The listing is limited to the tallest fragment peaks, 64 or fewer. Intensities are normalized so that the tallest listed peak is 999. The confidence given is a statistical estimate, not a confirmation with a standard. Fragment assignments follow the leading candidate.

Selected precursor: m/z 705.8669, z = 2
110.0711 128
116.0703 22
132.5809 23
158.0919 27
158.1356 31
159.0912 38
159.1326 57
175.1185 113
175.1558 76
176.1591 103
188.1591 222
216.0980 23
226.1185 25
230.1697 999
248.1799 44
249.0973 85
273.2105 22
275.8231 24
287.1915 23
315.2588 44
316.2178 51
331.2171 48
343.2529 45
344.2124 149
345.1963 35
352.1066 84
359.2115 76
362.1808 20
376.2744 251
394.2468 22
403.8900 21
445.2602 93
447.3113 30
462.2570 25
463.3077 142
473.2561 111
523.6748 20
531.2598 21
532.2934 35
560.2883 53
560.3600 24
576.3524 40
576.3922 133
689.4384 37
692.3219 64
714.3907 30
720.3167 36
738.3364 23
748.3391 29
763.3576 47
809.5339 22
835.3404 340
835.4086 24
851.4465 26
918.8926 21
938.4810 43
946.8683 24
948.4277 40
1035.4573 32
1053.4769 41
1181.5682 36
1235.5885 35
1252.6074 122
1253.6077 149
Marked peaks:
376.27,y1 +K[TMT6plex]
463.31,y2 +S
576.39,y3 +I
851.45,y5 +C[Carbamidomethyl]D
938.48,y6 +S
344.21,b1 +[TMT6plex]-N
473.26,b2 +E
560.29,b3 +S
720.32,b4 +C[Carbamidomethyl]
835.34,b5 +D
948.43,b6 +I
1035.46,b7 +S
316.22,a1
445.26,a2
532.29,a3
692.32,a4
230.17,tag ion
Likeliest peptide: [TMT6plex]-NESC[Carbamidomethyl]DISK[TMT6plex]
Posterior probability: 0.99
PTMs: a TMT 6/10/11-plex tag on the N-terminus, carbamidomethylation on C4 and a TMT 6/10/11-plex tag on K8
Formula: C52[13C]8H101N13[15N]2O21S
Calculated monoisotopic mass: 1409.7226 Da
Bonds covered: 7 of 7
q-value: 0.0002
Protein: Centromere protein F (CENPF, P49454)
Location: 1668-1675
Measured neutral mass: 1409.719 Da

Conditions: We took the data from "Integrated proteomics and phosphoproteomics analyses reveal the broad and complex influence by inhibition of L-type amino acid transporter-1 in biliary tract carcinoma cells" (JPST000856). Sample species: Homo sapiens. Recorded for this sample: strain: KKU-213; material: biliary tract cancer cells; extract: whole proteome. Proteins were digested with trypsin. These spectra were measured on Q Exactive.